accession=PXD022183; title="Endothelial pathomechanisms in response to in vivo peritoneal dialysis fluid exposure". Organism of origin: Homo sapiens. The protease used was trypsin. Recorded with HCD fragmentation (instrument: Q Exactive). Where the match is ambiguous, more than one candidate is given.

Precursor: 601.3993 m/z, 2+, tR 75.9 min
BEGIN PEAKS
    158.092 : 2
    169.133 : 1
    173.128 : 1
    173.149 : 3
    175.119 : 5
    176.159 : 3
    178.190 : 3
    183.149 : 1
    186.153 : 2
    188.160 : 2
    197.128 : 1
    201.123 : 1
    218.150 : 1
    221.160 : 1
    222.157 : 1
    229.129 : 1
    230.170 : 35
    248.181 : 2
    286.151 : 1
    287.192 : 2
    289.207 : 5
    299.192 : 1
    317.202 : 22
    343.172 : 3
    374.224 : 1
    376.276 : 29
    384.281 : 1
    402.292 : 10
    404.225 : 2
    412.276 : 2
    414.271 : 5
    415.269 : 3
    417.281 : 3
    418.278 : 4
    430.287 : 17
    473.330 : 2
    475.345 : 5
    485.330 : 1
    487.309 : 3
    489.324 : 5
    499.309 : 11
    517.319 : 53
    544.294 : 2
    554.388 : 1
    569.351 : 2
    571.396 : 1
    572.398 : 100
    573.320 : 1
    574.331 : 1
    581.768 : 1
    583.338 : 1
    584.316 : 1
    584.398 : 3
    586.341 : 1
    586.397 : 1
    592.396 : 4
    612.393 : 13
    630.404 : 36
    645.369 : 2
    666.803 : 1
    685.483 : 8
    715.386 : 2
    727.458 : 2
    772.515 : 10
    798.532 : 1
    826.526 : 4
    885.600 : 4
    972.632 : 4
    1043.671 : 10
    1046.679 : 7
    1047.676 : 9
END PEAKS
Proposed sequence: [TMT6plex]-SISIPVK[TMT6plex] 98%
Elemental formula: C50[13C]8H102N10[15N]2O14
Calculated mass: 1200.7848 Da
Error: -0.6 ppm
Bond coverage: 6 of 6
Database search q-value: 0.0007
Fragment matches:
- 376.276: y_1
- 475.345: y_2
- 572.398: y_3
- 685.483: y_4
- 772.515: y_5
- 885.600: y_6
- 317.202: b_1
- 430.287: b_2
- 517.319: b_3
- 630.404: b_4
- 727.458: b_5
- 826.526: b_6
- 554.388: y_3-H2O
- 412.276: b_2-H2O
- 499.309: b_3-H2O
- 612.393: b_4-H2O
- 289.207: a_1
- 402.292: a_2
- 489.324: a_3
- 798.532: a_6
- 592.396: parent-H2O(2+)
- 169.133: int. PV-CO
- 173.128: int. IS-CO
- 197.128: int. PV
- 201.123: int. IS
- 230.170: tag ion